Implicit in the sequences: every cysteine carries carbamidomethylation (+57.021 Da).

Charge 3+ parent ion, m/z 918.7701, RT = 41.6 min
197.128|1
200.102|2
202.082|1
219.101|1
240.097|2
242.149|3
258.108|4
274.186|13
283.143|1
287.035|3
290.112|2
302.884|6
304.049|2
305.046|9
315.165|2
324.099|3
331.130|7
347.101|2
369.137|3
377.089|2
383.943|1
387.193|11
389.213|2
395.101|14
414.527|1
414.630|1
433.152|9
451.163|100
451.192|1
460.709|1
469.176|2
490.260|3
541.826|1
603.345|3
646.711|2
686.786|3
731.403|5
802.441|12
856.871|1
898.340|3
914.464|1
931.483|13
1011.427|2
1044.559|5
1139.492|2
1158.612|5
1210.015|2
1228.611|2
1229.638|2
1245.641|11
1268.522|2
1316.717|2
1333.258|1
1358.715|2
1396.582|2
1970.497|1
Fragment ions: 274.186 y2; 389.213 y3; 490.260 y4; 603.345 y5; 731.403 y6; 802.441 y7; 931.483 y8; 1044.559 y9; 1158.612 y10; 1245.641 y11; 1358.715 y12; 324.099 b2; 898.340 b7; 1011.427 b8; 1139.492 b9; 1268.522 b10; 1396.582 b11; 914.464 y8-NH3; 1228.611 y11-NH3; 315.165 int ISN
Rank 1: YCGQLQ[Deamidated]M[Oxidation]IQEQISNLEAQITDVR
Match confidence: weak, 50%
Not ruled out: YCGQ[Deamidated]LQM[Oxidation]IQEQISNLEAQITDVR (weak, 45%)
Source protein: Keratin, type I cytoskeletal 9 (KRT9, P35527)
Organism: Homo sapiens
Precursor neutral mass: 2753.288 Da

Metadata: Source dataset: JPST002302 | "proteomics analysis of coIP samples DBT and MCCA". Sample origin: Mus musculus. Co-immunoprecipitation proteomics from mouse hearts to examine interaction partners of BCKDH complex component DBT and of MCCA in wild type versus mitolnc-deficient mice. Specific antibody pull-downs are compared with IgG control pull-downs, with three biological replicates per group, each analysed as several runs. Conditions of this sample: treatment: anti-MCCA antibody pull-down. Proteolytic enzyme: trypsin. Data were collected with HCD fragmentation on Q Exactive.